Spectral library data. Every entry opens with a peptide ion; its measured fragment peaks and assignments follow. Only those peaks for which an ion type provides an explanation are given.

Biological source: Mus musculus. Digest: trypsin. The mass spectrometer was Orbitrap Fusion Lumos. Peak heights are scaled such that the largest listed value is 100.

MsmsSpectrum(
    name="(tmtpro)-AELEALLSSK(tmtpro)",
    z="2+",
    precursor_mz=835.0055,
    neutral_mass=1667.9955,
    mz_values=np.array([201.123,305.214,376.251,451.320,505.294,538.351,618.377,625.383,738.467,747.421,790.462,818.456,851.551,922.587,931.542,1044.624,1051.639,1113.644,1131.649,1293.756]),
    intensity_values=np.array([12,57,46,66,45,31,29,62,47,82,20,100,26,36,83,44,14,10,21,14]),
    annotation=["LS internal","cleaved tag","b1","y1","b2","y2","b3","y3","y4","b4","a5","b5","y5","y6","b6","b7","y7","b8-H2O","b8","y9"]
)
Match probability: 99%

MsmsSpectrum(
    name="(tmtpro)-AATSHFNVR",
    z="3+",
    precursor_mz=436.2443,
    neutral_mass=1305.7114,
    mz_values=np.array([110.071,112.087,158.092,175.119,186.123,197.103,207.087,214.118,225.098,257.139,257.160,262.118,274.187,285.134,305.214,348.256,361.186,371.202,376.251,377.711,447.288,498.245,518.271,520.341,530.324,535.297,548.335,607.371,617.356,635.367,655.330,672.356,741.377,744.432,759.387,772.425,860.434,913.458,931.470]),
    intensity_values=np.array([100,3,7,31,5,5,3,2,8,6,9,16,8,8,12,8,4,8,53,2,38,2,6,4,13,83,23,7,18,27,4,43,4,4,24,5,13,3,18]),
    annotation=["H immonium","R-NH3 immonium","y1-NH3","y1","NV-CO internal","SH-CO internal","SH-H2O internal","NV internal","SH internal","HF-CO internal","y2-NH3","FN internal","y2","HF internal","cleaved tag","a1","FNV internal","y3-NH3","b1","b5-H2O(2+)","b2","HFNV internal","y4-NH3","a3","b3-H2O","y4","b3","a4","b4-H2O","b4","y5-NH3","y5","y6-H2O","a5","y6","b5","y7","y8-H2O","y8"]
)
Match probability: 99%

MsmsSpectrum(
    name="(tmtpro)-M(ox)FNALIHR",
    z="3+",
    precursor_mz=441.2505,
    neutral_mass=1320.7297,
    mz_values=np.array([110.071,112.087,120.081,158.092,175.119,223.155,234.123,251.150,262.118,269.676,294.167,295.151,299.171,305.214,312.177,364.234,408.234,425.261,452.249,521.318,535.319,538.345,571.322,592.356,599.317,609.382,649.361,706.398,713.359,720.398,723.424,756.401,784.396,833.482,853.465,870.490]),
    intensity_values=np.array([22,2,71,8,59,3,3,9,8,2,5,22,2,40,42,2,7,70,100,3,10,37,6,3,17,32,28,3,18,16,9,4,14,2,3,3]),
    annotation=["H immonium","R-NH3 immonium","F immonium","y1-NH3","y1","IH-CO internal","FN-CO internal","IH internal","FN internal","y4(2+)","y2-H2O","y2-NH3","NAL internal","cleaved tag","y2","LIH internal","y3-NH3","y3","b1","y4-NH3","b2-CH4SO","y4","a2","y5-NH3","b2","y5","b3-CH4SO","y6-NH3","b3","b4-CH4SO","y6","a4","b4","b5-CH4SO","y7-NH3","y7"]
)
Match probability: 99%